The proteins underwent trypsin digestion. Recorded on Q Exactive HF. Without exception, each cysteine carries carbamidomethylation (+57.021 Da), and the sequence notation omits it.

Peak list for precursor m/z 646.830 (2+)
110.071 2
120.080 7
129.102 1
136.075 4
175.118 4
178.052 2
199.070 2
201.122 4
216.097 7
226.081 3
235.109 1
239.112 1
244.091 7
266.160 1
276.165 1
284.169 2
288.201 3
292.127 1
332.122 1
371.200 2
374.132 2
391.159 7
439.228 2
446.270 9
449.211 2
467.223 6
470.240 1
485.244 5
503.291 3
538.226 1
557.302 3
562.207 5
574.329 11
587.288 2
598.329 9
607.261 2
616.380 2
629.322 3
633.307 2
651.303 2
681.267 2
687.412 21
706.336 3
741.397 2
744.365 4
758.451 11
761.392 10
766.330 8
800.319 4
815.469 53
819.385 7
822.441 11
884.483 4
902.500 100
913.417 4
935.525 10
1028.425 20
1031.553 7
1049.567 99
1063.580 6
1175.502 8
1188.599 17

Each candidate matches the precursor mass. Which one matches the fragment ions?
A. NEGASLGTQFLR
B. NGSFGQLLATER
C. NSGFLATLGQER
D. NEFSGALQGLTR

The peptide is NEFSGALQGLTR (D).

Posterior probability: 99%
Assignments: imm F (120.080) | y(1) (175.118) | a(2) (216.097) | b(2)-H2O (226.081) | b(2) (244.091) | y(2) (276.165) | FSG internal (292.127) | b(3)-NH3 (374.132) | b(3) (391.159) | y(4) (446.270) | y(5)-NH3 (557.302) | y(5) (574.329) | y(6) (687.412) | y(7) (758.451) | y(8) (815.469) | y(9)-H2O (884.483) | y(9) (902.500) | y(10)-H2O (1031.553) | y(10) (1049.567)